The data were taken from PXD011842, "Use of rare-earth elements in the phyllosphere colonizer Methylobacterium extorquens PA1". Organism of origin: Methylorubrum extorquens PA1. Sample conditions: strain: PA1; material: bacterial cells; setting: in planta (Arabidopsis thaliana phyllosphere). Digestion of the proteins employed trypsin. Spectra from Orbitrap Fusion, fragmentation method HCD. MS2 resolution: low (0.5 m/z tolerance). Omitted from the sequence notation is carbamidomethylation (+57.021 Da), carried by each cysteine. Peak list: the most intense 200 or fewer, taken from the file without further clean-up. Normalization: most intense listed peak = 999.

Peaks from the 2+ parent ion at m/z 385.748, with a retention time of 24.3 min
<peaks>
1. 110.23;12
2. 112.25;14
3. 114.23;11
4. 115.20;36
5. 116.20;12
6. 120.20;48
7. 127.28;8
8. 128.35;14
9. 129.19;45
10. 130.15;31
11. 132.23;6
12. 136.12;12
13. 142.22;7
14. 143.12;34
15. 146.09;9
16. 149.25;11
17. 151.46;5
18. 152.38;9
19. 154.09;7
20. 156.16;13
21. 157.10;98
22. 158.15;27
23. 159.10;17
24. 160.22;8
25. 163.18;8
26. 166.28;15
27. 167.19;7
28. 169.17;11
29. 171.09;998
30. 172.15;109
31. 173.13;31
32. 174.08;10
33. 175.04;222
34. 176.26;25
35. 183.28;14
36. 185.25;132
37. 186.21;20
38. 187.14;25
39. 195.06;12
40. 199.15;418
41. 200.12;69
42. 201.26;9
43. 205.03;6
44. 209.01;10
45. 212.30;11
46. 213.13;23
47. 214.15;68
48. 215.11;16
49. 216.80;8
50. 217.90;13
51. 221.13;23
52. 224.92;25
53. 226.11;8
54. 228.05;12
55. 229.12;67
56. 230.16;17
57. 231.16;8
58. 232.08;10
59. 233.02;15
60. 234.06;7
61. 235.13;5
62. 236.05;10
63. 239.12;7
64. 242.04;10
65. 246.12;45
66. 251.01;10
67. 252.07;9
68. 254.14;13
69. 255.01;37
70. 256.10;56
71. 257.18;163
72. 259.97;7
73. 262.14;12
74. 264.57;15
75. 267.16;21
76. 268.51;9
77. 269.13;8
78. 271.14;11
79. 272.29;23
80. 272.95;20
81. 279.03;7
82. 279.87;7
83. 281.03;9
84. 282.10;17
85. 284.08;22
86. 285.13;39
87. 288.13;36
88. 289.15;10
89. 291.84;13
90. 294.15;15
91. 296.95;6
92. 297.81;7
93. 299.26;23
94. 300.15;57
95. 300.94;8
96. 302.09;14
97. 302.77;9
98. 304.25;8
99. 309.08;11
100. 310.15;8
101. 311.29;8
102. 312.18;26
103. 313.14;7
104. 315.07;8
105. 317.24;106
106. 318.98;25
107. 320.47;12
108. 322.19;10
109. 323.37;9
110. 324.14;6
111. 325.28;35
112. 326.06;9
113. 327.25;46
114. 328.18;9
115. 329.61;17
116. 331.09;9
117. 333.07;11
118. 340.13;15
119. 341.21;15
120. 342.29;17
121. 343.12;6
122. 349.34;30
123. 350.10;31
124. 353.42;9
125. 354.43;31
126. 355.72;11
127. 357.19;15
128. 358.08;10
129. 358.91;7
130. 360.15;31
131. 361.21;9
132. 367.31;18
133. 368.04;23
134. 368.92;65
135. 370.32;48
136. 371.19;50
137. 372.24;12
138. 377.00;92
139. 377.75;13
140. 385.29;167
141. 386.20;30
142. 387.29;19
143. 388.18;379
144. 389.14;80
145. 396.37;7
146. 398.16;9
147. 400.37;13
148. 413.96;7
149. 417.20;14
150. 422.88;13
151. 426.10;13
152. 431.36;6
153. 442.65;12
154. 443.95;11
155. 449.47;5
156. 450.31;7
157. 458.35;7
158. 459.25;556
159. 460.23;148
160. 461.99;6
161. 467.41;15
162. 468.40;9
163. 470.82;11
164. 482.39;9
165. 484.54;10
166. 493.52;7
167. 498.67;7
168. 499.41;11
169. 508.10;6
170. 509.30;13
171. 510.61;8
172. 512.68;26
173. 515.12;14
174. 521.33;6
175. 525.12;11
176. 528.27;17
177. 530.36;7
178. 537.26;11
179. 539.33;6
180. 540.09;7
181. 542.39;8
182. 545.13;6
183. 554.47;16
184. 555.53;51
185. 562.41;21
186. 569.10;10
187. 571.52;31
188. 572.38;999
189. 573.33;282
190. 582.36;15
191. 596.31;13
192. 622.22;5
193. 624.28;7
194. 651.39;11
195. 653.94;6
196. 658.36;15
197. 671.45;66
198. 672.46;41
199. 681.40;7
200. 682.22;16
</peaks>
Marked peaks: 175.04 y1 +R | 246.12 y2 +A | 317.24 y3 +A | 388.18 y4 +A | 459.25 y5 +A | 572.38 y6 +L | 671.45 y7 +V | 199.15 b2 +VV | 312.18 b3 +L | 157.10 y1-H2O | 229.12 y2-NH3 | 300.15 y3-NH3 | 371.19 y4-NH3 | 171.09 a2 | 377.00 parent-H2O++ | 372.24 y4-NH3 isotope | 389.14 y4 isotope | 460.23 y5 isotope | 573.33 y6 isotope
Peptide: VVLAAAAR
Probability: 99%
PTMs: none
Chemical formula: C34H63N11O9
Calculated mass: 769.4810 Da
Intensity explained: 58%
Backbone bonds with an ion: 7 of 7
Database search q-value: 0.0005
Species: Methylorubrum extorquens
Stretches of unproven order: none